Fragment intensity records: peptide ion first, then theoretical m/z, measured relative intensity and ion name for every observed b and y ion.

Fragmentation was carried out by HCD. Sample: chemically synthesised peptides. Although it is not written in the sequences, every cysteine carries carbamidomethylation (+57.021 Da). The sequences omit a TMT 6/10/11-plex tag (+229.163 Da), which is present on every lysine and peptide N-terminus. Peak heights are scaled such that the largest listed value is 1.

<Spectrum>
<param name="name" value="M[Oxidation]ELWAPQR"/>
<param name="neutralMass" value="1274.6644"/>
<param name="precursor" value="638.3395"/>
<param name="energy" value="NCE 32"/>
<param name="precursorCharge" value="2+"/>
<Mz>175.119 303.178 377.206 400.230 471.267 506.248 619.332 657.347 770.431 805.412 876.449 899.473 1101.560</Mz>
<abundance>1.00 0.04 0.16 0.41 0.28 0.26 0.27 0.38 0.60 0.35 0.68 0.55 0.15</abundance>
<ann>"y1+" "y2+" "b1+" "y3+" "y4+" "b2+" "b3+" "y5+" "y6+" "b4+" "b5+" "y7+" "b7+"</ann>
</Spectrum>

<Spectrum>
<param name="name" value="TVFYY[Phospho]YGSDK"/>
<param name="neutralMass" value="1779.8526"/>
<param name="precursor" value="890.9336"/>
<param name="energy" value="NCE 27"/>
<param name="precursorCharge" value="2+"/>
<Mz>331.218 376.276 430.286 491.303 577.355 578.335 635.356 740.418 798.419 983.448 1041.449 1146.511 1203.532 1204.512 1351.581 1405.591 1450.649</Mz>
<abundance>0.37 1.00 0.83 0.09 0.37 0.10 0.18 0.19 0.19 0.13 0.16 0.06 0.06 0.22 0.45 0.33 0.12</abundance>
<ann>"b1+" "y1+" "b2+" "y2+" "b3+" "y3+" "y4+" "b4+" "y5+" "b5+" "y6+" "b6+" "b7+" "y7+" "y8+" "b9+" "y9+"</ann>
</Spectrum>

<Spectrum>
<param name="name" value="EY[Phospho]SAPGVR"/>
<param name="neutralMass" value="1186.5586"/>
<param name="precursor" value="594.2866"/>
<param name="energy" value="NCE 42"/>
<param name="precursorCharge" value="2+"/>
<Mz>175.119 274.187 359.213 428.262 499.299 586.331 602.242 689.274 760.312 829.360 857.364 914.386</Mz>
<abundance>1.00 0.11 0.23 0.48 0.09 0.07 0.09 0.23 0.41 0.09 0.03 0.17</abundance>
<ann>"y1+" "y2+" "b1+" "y4+" "y5+" "y6+" "b2+" "b3+" "b4+" "y7+" "b5+" "b6+"</ann>
</Spectrum>

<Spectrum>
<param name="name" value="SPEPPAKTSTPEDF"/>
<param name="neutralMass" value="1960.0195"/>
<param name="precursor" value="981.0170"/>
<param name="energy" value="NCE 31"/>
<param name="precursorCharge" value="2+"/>
<Mz>317.202 507.209 543.298 583.353 608.256 633.877 640.350 677.393 709.872 727.916 808.440 822.920 840.964 898.478 1153.594 1165.698 1224.631 1266.746 1321.684 1353.778 1418.736 1454.826 1644.832</Mz>
<abundance>0.67 0.19 0.73 0.17 0.04 0.12 0.04 0.17 0.37 0.71 0.04 0.15 0.20 1.00 0.03 0.02 0.01 0.01 0.05 0.03 0.34 0.04 0.12</abundance>
<ann>"b1+" "y4+" "b3+" "b7++" "y5+" "b8++" "b4+" "b9++" "y11++" "b10++" "b6+" "y13++" "b12++" "b13++" "y8+" "b7+" "y9+" "b8+" "y10+" "b9+" "y11+" "b10+" "y13+"</ann>
</Spectrum>